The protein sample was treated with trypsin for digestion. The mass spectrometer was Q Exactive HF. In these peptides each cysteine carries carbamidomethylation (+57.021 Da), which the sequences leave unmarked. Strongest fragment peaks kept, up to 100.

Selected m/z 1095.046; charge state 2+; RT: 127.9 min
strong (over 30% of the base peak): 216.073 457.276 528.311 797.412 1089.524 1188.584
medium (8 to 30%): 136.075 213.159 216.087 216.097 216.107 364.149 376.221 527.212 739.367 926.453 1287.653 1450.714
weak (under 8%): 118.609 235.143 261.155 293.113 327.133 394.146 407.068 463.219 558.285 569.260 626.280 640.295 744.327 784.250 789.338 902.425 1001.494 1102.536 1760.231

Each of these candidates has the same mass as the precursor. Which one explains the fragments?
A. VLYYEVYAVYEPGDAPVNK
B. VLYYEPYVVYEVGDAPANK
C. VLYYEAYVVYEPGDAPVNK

(C)
b and y ion matches: 10 for A, 3 for B and 14 for C.

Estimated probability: 99%
Assignments: 261.155 (y2) | 457.276 (y4) | 528.311 (y5) | 797.412 (y8) | 926.453 (y9) | 1089.524 (y10) | 1188.584 (y11) | 1287.653 (y12) | 1450.714 (y13) | 213.159 (b2) | 376.221 (b3) | 739.367 (b6) | 902.425 (b7) | 1001.494 (b8) | 293.113 (YE internal) | 327.133 (YY internal) | 364.149 (YEA internal) | 463.219 (EAYV internal) | 527.212 (YYEA internal) | 569.260 (LYYE internal) | 136.075 (Imm-Y)